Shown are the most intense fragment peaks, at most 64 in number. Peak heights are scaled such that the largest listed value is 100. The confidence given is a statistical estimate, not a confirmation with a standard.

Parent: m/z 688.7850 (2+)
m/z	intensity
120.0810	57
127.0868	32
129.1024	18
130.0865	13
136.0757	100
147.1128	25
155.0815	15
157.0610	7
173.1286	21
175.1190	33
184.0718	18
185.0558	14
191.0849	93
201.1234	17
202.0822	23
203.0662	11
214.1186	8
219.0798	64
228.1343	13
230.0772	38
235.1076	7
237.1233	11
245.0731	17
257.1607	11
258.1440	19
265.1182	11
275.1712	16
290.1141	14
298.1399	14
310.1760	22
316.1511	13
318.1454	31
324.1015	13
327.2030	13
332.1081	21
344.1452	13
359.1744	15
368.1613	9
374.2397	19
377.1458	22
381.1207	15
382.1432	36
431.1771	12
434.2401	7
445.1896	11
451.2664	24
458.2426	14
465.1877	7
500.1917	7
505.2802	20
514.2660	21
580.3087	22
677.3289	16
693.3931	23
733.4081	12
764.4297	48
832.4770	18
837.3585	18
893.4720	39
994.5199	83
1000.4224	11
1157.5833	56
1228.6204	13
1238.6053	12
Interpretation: NDFYC(+57.02)YGFYK
Chance of being right: 0.99
Formula: C66H81N13O18S
Calculated mass: 1375.5543 Da
Mass error: +0.8 ppm
Share of listed intensity explained: 28%
Bonds covered: 7 of 9
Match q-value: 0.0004
Observed mass: 1375.555 Da
Explained peaks: 120.0810 (imm F), 129.1024 (y1-H2O+), 130.0865 (y1-NH3+), 136.0757 (imm Y), 147.1128 (y1+), 202.0822 (a2+), 230.0772 (b2+), 310.1760 (y2+), 368.1613 (int YGF), 377.1458 (b3+), 381.1207 (int C(+57.02)YG), 514.2660 (y4+), 677.3289 (y5+), 837.3585 (y6+), 1000.4224 (y7+)

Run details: Species listed for the study: Spodoptera frugiperda and Trichoplusia ni. Experimental condition: strain: Sf21; material: cells; extract: tryptic peptides, high pH reversed-phase prefractionated; method: MaxQuant Andromeda peak list, HCD FTMS. The proteins had been digested by trypsin. The peak lists were processed by MaxQuant, which moves fragments of known charge to their 1+ m/z.